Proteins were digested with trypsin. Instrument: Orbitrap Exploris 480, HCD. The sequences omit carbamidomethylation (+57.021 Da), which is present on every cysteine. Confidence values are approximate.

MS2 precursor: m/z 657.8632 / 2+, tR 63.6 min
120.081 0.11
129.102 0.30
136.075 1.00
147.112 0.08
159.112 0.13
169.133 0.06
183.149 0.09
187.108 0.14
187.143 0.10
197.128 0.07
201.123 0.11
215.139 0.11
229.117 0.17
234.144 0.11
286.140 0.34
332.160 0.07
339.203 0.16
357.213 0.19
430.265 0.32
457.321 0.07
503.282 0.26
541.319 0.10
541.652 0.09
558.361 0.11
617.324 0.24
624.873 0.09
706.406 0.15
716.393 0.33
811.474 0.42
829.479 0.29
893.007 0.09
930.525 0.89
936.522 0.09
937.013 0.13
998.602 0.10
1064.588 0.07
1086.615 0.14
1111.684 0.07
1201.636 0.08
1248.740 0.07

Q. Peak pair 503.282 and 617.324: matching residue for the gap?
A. Gap 114.042: asparagine (N), residue mass 114.043.

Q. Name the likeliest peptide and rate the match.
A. {"LDGVTLVNPSATK": "confident"}

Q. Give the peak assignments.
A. 930.525 y9, 811.474 y8-18, 286.140 b3, 716.393 y7, 129.102 y1-18, 829.479 y8, 503.282 y5, 617.324 y6, 229.117 b2, 1086.615 y11, 201.123 a2, 215.139 internal TL, 187.143 internal TL-28, 147.112 y1, 1201.636 y12, 197.128 internal TL-18
Looks chimeric with: VSYPIYHINNIVKPVSK [z=3] - 187.108 b2, 234.144 y2, 430.265 y4, 558.361 y5, 998.602 y9, 1111.684 y10, 1248.740 y11